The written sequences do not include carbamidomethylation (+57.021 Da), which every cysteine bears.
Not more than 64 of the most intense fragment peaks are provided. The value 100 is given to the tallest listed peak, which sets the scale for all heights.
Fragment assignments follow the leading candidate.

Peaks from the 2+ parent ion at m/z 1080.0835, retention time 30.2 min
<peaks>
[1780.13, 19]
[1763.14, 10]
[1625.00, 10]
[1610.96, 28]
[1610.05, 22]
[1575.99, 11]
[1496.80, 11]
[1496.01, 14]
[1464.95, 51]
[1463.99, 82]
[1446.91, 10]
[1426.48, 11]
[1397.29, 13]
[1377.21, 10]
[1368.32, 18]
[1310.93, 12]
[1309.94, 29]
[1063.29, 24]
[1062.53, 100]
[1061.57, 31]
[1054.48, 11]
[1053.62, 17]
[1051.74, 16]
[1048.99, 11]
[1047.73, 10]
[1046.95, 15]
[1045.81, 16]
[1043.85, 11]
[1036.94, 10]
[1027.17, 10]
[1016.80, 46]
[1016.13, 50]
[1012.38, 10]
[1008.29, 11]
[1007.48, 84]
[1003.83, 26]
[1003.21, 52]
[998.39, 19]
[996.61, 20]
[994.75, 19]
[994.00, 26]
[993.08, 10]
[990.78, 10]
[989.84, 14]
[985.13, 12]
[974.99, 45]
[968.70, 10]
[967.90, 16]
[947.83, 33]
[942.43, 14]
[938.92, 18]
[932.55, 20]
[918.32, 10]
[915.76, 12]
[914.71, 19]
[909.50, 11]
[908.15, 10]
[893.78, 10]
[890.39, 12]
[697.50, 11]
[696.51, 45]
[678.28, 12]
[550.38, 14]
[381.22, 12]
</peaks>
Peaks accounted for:
381.22 y3
696.51 y6
967.90 y8
1309.94 y11
1496.01 y12
1610.05 y13
974.99 y16^2
1003.21 y17^2
550.38 b6
1463.99 b13
1610.96 b14
890.39 b16^2
938.92 b17^2
1007.48 b18^2
1446.91 b13-17
1051.74 y18^2 or a10
697.50 y6+i
1310.93 y11+i
1464.95 b13+i
What it could be:
1. GPGPLKNWTQIRDFPAPHK [very strong]
Modified residues: none
Monoisotopic mass: 2158.1436 Da
Error: +4.1 ppm
Intensity explained: 41%
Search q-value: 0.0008
Source protein: Lactate utilization protein B (lutB, O07021)
Position in protein: 441-459
Measured neutral mass: 2158.152 Da
Order not fixed by the main ion series: G1-P2, P4-K6, T9-I11, R12-D13, P15-A16

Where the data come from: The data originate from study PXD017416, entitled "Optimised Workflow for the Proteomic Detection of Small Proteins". Sample species: Bacillus subtilis subsp. subtilis str. 168. It compares small protein enrichment on small-pore solid phase material, alternative proteases to trypsin (Lys-C, Arg-C, chymotrypsin) and a proteogenomic search database, and applies the protocol to cells grown under 14 conditions. The proteins underwent trypsin digestion. Acquired with CID fragmentation. Low-resolution MS/MS; allow 0.5 m/z on fragment masses.